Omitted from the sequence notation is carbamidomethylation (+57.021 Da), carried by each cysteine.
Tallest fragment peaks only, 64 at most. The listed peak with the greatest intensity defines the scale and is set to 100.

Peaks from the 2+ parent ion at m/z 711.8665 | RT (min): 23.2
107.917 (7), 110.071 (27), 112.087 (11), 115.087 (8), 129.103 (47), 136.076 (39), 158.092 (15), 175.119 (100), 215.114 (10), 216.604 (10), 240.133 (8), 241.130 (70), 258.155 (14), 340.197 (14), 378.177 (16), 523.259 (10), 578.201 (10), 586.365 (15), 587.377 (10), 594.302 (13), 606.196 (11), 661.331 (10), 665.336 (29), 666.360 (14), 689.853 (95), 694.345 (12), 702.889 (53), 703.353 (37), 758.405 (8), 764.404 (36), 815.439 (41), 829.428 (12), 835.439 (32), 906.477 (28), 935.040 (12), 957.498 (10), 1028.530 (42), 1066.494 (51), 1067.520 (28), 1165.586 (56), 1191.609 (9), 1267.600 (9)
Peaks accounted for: 175.12 [y1 +R] | 523.26 [y5] | 594.30 [y6 +A] | 665.34 [y7 +A] | 764.40 [y8 +V] | 835.44 [y9 +A] | 906.48 [y10 +A] | 1066.49 [y11 +C] | 1165.59 [y12 +V] | 661.33 [y13 2+ +R] | 258.16 [b2 +TR] | 758.41 [b7] | 829.43 [b8 +A] | 957.50 [b10 +AG] | 1028.53 [b11 +A] | 1191.61 [b12 +Y] | 158.09 [y1-NH3] | 215.11 [y2-NH3] | 378.18 [y3-NH3] | 241.13 [b2-NH3] | 340.20 [b3-NH3] | 703.35 [precursor-NH3 2+] | 112.09 [immonium R-NH3] | 136.08 [immonium Y]
Top candidate: TRVCAAVAAGAYGR (0.99)
PTMs: only the fixed ones
Formula: C59H99N21O18S
Monoisotopic mass: 1421.7198 Da
Precursor error: -0.9 ppm
Backbone bonds with an ion: 13 of 13
Protein: Citrate lyase beta subunit (citE, Q0REF5)
Location: 38-51

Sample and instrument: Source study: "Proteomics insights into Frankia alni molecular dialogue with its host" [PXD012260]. The sample is from Frankia alni ACN14a. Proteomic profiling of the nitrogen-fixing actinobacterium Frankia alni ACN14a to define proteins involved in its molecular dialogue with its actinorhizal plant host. The sample: strain: ACN14a. Proteolytic enzyme: trypsin. Note that the instrument was Q Exactive.